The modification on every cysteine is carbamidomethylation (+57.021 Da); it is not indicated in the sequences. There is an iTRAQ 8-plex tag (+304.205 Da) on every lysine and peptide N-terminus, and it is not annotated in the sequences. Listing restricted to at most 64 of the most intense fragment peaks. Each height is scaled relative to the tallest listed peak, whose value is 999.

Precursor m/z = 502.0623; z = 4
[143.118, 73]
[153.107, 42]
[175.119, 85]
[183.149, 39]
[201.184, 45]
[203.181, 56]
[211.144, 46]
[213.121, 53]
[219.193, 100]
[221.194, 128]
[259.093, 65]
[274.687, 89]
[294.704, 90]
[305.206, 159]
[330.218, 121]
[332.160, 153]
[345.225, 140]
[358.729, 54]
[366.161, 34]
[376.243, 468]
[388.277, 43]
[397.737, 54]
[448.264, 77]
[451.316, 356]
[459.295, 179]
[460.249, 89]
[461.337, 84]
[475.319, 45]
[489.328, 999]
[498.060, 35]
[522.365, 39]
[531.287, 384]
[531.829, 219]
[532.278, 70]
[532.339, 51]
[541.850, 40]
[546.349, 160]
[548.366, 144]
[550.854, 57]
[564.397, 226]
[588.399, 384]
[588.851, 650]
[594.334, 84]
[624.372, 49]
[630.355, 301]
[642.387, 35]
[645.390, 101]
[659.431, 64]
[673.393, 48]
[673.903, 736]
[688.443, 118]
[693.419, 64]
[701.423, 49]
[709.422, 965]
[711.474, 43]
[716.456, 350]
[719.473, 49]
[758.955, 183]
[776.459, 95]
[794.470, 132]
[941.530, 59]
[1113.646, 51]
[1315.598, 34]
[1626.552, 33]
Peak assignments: b2 = 489.328, y11(2+) = 709.422, y10(2+) = 673.903, y8(2+) = 588.851, y5 = 531.287, b3 = 588.399, b5 = 716.456, y6 = 630.355, y7(2+) = 531.829, y12(2+) = 758.955, y3 = 345.225, b8(2+) = 688.443, y9(2+) = 645.390, y4 = 460.249, y1 = 175.119, a2 = 461.337, b4 = 659.431
Interpretation: ALVAGINKVADAVR
Conf.: 99%
PTMs: only the fixed ones; Formula: C75[13C]14H157N25[15N]2O24; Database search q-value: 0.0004; Source protein: Uncharacterized protein (PTTT1_LOCUS29182, A0A8J9TF49); Position in protein: 38-51; Species: Phaeodactylum tricornutum

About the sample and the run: The analysed material came from Phaeodactylum tricornutum. The sample: material: cells. The peptides result from digestion with trypsin. Analysis was carried out on LTQ Orbitrap Velos.